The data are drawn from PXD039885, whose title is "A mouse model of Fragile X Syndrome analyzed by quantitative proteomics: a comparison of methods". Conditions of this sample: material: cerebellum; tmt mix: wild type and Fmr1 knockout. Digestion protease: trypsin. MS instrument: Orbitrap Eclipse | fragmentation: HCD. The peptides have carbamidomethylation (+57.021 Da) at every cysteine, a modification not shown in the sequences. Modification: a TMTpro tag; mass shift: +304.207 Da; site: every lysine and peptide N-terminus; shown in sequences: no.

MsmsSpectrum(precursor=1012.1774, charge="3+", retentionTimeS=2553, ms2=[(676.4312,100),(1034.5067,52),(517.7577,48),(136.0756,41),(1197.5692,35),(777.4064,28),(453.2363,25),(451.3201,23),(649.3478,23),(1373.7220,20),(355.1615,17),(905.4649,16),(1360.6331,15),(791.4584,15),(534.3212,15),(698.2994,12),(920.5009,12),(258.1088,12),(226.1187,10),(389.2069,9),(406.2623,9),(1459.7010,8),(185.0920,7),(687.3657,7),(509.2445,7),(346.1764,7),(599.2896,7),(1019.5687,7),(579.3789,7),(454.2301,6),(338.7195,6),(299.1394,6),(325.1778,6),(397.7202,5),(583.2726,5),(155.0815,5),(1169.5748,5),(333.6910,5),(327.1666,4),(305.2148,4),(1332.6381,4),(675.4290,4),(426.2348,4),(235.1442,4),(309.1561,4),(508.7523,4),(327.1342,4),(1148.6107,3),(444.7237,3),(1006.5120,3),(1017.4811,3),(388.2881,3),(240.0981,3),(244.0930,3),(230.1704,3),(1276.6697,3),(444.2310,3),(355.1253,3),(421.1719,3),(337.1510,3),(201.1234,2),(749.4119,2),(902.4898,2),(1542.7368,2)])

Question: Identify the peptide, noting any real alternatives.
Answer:
* TQDQQEYYVTTPGAEVEDPQK, probability 0.99

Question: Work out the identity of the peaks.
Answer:
mz,ion
136.08,imm Y
155.08,int(PG)
201.12,int(VT)
226.12,int(PQ)
240.10,int(QE-H2O)
244.09,int(QD)
258.11,int(QE)
299.14,int(YY-CO)
305.21,tag ion
327.13,int(YY)
327.17,int(TPGA)
338.72,y3++
355.16,int(PGAE)
406.26,b1+
421.17,int(QEY)
451.32,y1+
454.23,int(PGAEV)
534.32,b2+
579.38,y2+
583.27,int(PGAEVE)
649.35,b3+
676.43,y3+
687.37,y10++
749.41,a4+
777.41,b4+
791.46,y4+
902.49,y5-H2O+
905.46,b5+
920.50,y5+
1006.51,a6+
1017.48,b6-NH3+
1019.57,y6+
1034.51,b6+
1148.61,y7+
1169.57,a7+
1197.57,b7+
1276.67,y9+
1332.64,a8+
1360.63,b8+
1373.72,y10+
1459.70,b9+
1542.74,b10-H2O+